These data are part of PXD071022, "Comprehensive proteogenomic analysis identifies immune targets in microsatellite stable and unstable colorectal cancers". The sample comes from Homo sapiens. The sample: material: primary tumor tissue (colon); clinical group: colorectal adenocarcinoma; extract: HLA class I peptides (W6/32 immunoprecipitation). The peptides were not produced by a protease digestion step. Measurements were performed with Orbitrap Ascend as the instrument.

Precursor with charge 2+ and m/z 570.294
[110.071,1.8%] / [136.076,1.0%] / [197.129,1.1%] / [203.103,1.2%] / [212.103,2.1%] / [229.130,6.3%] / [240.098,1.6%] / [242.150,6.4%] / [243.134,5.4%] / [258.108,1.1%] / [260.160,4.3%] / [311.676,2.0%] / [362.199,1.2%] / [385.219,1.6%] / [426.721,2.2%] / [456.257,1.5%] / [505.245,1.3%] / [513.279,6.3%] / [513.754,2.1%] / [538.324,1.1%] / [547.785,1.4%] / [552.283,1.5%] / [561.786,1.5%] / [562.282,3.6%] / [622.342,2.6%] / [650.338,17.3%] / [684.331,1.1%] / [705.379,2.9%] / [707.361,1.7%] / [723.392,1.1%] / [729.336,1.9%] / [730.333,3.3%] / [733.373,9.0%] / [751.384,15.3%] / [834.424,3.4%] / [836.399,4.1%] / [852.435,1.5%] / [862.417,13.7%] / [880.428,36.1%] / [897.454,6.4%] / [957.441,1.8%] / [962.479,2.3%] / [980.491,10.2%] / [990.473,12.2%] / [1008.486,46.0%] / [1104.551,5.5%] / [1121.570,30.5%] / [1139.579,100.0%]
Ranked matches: {"REVAGHTEQL": "99%"}
Formula: C47H78N16O17
Share of listed intensity explained: 76%
Bond coverage: 7 of 9
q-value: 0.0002
Protein: Keratin, type I cytoskeletal 19 (KRT19, P08727)
Organism: Homo sapiens
Order taken from the database: R1-V3
Annotated peaks: 260.160: y2+ | 684.331: y6+ | 385.219: b3+ | 456.257: b4+ | 513.279: b5+ | 650.338: b6+ | 751.384: b7+ | 880.428: b8+ | 1008.486: b9+ | 242.150: y2-H2O+ | 243.134: y2-NH3+ | 733.373: b7-H2O+ | 862.417: b8-H2O+ | 990.473: b9-H2O+ | 622.342: a6+ | 723.392: a7+ | 852.435: a8+ | 980.491: a9+ | 561.786: precursor-NH3++ | 1139.579: precursor+ | 240.098: internal EQ-H2O | 258.108: internal EQ | 110.071: imm H